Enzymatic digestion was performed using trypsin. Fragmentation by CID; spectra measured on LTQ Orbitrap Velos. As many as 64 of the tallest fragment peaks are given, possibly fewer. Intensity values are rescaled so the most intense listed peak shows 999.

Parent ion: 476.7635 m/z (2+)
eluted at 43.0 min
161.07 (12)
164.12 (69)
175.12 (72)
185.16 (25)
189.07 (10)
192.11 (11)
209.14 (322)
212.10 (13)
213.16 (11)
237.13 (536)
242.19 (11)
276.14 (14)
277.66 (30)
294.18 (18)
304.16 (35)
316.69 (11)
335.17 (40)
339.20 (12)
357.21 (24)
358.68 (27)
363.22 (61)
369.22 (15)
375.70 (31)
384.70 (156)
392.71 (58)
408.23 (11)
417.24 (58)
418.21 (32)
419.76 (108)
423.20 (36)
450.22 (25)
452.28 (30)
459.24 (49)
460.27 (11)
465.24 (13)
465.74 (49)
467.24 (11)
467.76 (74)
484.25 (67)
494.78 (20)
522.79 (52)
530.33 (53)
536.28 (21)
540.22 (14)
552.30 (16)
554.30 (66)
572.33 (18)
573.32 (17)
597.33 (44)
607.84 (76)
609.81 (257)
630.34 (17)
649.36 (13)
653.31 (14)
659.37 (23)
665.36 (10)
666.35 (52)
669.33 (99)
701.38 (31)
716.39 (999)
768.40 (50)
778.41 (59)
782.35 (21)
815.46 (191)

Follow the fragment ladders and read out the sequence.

The precursor at m/z 476.7635, charge 2+, has a neutral mass of 951.512 Da.

y fragments, read from the C-terminus, starting with one water and one proton (19.018):
y1 175.12: +156.10 = R
y2 304.16: +129.04 = E
y3 417.24: +113.08 = L/I
y4 530.33: +113.09 = L/I
y5 659.37: +129.04 = E
y6 716.39: +57.02 = G
y7 815.46: +99.07 = V
MH+ minus the last y ion: 137.06 = H

b ladder (N-terminus first), start = proton (1.007):
b2 237.13: +236.12 = perhaps H + V (order unknown)
b ion 423.20: +186.07 = perhaps W, or A + D, or E + G (order unknown)
b ion 536.28: +113.08 = L/I
b ion 649.36: +113.08 = L/I
b ion 778.41: +129.05 = E
What remains between the final b ion and the whole peptide (MH+, less water)? 156.10 = R

The peptide HVGEILER is the match, with a theoretical mass of 951.514 Da. The ladders do not distinguish L from I.

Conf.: 0.99
Marked peaks: 175.12 y_1 | 209.14 a_2 | 212.10 b_4++ | 237.13 b_2 | 276.14 b_3-H2O | 304.16 y_2 | 408.23 y_7++ | 417.24 y_3 | 423.20 b_4 | 467.76 precursor-H2O++ | 530.33 y_4 | 536.28 b_5 | 649.36 b_6 | 659.37 y_5 | 716.39 y_6 | 778.41 b_7 | 815.46 y_7